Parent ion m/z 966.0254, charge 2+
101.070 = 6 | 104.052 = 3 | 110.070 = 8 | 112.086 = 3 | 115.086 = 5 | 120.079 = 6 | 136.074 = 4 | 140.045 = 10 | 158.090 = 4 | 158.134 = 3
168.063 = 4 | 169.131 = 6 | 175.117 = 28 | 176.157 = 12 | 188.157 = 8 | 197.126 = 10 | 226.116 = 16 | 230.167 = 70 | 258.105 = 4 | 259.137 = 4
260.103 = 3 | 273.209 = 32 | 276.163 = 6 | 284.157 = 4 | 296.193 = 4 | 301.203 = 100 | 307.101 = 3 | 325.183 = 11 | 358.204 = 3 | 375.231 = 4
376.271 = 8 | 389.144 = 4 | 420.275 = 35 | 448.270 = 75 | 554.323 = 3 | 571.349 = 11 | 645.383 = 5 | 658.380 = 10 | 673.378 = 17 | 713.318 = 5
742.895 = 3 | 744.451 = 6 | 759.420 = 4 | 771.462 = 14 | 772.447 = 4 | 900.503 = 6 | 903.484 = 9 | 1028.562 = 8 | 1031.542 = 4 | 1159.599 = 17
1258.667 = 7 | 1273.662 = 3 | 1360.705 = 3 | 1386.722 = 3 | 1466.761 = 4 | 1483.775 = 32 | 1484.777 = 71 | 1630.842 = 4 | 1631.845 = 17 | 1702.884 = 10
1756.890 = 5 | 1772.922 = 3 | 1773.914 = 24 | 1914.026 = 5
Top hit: [TMT6plex]-AFPQVMQEISPVVTR
Certainty: 99%
Elemental formula: C84[13C]4H144N21[15N]O24S
Matched intensity: 75%
Backbone bonds with an ion: 13 of 14
Protein: Pyrroline-5-carboxylate reductase (NEMVEDRAFT_v1g160797, A7RN43)
Organism: Nematostella vectensis
Neutral mass: 1930.036 Da
Order taken from the database: P11-V12
Matched peaks: 101.070 = immonium Q, 104.052 = immonium M, 112.086 = immonium R-NH3, 120.079 = immonium F, 158.090 = y1-NH3, 169.131 = PV-CO internal, 175.117 = y1, 197.126 = PV internal, 226.116 = PQ internal, 230.167 = tag ion, 258.105 = QE internal, 259.137 = y2-NH3, 260.103 = MQ internal, 273.209 = a1, 276.163 = y2, 284.157 = SPV internal, 296.193 = PVV internal, 301.203 = b1, 325.183 = PQV internal, 358.204 = y3-NH3, 375.231 = y3, 389.144 = MQE internal, 420.275 = a2, 448.270 = b2, 554.323 = y5-NH3, 571.349 = y5, 645.383 = a4, 658.380 = y6, 673.378 = b4, 713.318 = PQVMQE internal, 744.451 = a5, 771.462 = y7, 772.447 = b5, 900.503 = y8, 903.484 = b6, 1028.562 = y9, 1031.542 = b7, 1159.599 = y10, 1258.667 = y11, 1273.662 = b9, 1360.705 = b10, 1386.722 = y12, 1466.761 = y13-NH3, 1483.775 = y13, 1630.842 = y14

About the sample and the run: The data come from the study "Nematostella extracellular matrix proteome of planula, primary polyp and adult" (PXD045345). Material from Nematostella vectensis was analysed. Conditions of this sample: material: decellularized mesoglea (extracellular matrix). Proteolysis: trypsin. The instrument used was Q Exactive.